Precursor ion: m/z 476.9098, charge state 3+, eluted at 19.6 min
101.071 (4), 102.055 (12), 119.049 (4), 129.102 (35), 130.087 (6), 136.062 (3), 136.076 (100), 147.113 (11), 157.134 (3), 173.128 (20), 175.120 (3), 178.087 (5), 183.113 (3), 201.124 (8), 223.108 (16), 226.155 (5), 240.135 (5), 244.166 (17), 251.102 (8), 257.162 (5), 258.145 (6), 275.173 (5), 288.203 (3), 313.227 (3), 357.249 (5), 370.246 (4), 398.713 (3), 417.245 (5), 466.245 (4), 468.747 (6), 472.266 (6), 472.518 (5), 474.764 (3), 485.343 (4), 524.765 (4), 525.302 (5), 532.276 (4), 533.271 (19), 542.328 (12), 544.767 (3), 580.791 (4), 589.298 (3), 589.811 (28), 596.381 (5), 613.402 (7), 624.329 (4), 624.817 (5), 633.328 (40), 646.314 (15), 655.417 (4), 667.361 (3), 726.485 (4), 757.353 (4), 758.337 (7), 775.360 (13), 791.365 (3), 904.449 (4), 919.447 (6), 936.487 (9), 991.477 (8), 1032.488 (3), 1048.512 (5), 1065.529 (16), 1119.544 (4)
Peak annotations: y1 +K at 147.113 | y2 +Q at 275.173 | y7 at 936.487 | y7++ at 468.747 | y8 +E at 1065.529 | y8++ at 533.271 | y9++ +I at 589.811 | y10++ +S at 633.328 | b2 +YS at 251.102 | y1-H2O at 129.102 | y1-NH3 at 130.087 | y2-H2O at 257.162 | y2-NH3 at 258.145 | y8-NH3 at 1048.512 | y10-H2O++ at 624.329 | y10-NH3++ at 624.817 | a2 at 223.108 | internal SI-CO at 173.128 | internal SI-H2O at 183.113 | internal SI at 201.124 | immonium Q at 101.071 | immonium E at 102.055 | immonium Y at 136.076
Proposed sequence: YSIENYRVEQK
Posterior probability: 99%
Competing matches: n/a
Monoisotopic mass: 1427.7045 Da | Error: +2.2 ppm | Bond coverage: 6 of 10 | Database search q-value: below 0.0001 | From protein: DNA-directed RNA polymerase subunit alpha (rpoA, F0RF18) | Location: 182-192

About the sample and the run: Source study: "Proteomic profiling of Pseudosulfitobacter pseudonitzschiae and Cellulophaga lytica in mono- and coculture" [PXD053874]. Species listed for the study: Cellulophaga lytica and Pseudosulfitobacter pseudonitzschiae. Sample details: material: cells from agar colonies; medium: RMAR agar (1.2% agar). Protein digestion was performed with trypsin. The instrument was Orbitrap Exploris 480, and the fragmentation method was HCD.